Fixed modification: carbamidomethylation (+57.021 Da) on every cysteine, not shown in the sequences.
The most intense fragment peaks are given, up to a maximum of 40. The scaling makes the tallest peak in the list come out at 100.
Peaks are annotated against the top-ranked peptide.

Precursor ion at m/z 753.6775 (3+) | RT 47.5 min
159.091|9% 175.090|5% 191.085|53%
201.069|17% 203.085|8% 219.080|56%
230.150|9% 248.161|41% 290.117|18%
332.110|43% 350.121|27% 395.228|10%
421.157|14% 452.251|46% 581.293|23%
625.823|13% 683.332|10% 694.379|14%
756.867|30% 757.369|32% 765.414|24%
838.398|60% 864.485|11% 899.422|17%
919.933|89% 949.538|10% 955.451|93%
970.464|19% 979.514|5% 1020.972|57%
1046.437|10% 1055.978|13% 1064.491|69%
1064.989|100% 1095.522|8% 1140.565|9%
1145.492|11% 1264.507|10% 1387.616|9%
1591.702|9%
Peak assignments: y(2) (248.161), y(3) (395.228), y(4) (452.251), y(5) (581.293), y(6) (694.379), y(7) (765.414), y(8) (864.485), y(9) (979.514), y(11)(2+) (625.823), y(12)(2+) (683.332), y(13)(2+) (756.867), y(14)(2+) (838.398), y(15)(2+) (919.933), y(16)(2+) (955.451), y(17)(2+) (1020.972), y(18)(2+) (1064.491), b(2) (219.080), b(3) (350.121), b(4) (421.157), y(2)-H2O (230.150), y(18)-NH3(2+) (1055.978), b(2)-H2O (201.069), b(3)-H2O (332.110), a(2) (191.085), int. MA-CO (175.090), int. MA (203.085), int. SMA (290.117), y(13)(2+)+i (757.369), y(18)(2+)+i (1064.989)
What it could be:
- MSMAYYFDRDDVALEGFTK - very high
Precursor mass error: +3.7 ppm
Specificity: one end was not made by the enzyme
Residues whose order the peaks leave open: R9-D10, T18-K19

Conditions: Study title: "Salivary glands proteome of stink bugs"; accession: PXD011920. The sample: material: salivary glands (mature females); extract: soluble protein, trypsin digest. The peptides result from digestion with trypsin. Instrument of acquisition: Q Exactive Plus.